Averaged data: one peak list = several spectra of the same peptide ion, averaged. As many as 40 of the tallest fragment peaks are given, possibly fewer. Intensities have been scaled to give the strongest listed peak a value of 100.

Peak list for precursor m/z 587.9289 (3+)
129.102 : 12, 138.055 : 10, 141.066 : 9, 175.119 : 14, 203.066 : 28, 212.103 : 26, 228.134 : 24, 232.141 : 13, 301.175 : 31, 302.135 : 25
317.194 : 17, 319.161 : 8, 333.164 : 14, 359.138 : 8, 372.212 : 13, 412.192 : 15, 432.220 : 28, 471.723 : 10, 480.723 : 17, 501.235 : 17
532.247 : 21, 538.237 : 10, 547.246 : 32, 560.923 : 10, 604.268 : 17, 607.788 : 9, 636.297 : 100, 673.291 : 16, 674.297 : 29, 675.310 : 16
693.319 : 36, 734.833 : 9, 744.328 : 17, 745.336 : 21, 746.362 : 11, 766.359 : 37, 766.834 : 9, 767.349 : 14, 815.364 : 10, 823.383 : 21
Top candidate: GTAM(ox)NPVDHPH(cam)GGGEGR
Confidence: low
Other possibilities: GTAM(ox)NPVDH(cam)PHGGGEGR (very low)
Protein match: Large ribosomal subunit protein uL2 (rplB, P60422)
Taxon: Escherichia coli
Annotated peaks for the first candidate: 141.066 -> b2-H2O | 175.119 -> y1 | 212.103 -> b3-H2O | 232.141 -> y2 | 359.138 -> b4-H2O | 412.192 -> y8(2+) | 471.723 -> y9-H2O(2+) | 480.723 -> y9(2+) | 532.247 -> y6 | 538.237 -> y10(2+) | 636.297 -> y12(2+) | 693.319 -> y13(2+) | 734.833 -> y14-CH4SO(2+) | 766.834 -> y14(2+) | 823.383 -> y8

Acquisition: organism=Escherichia coli. Fragmentation method: HCD.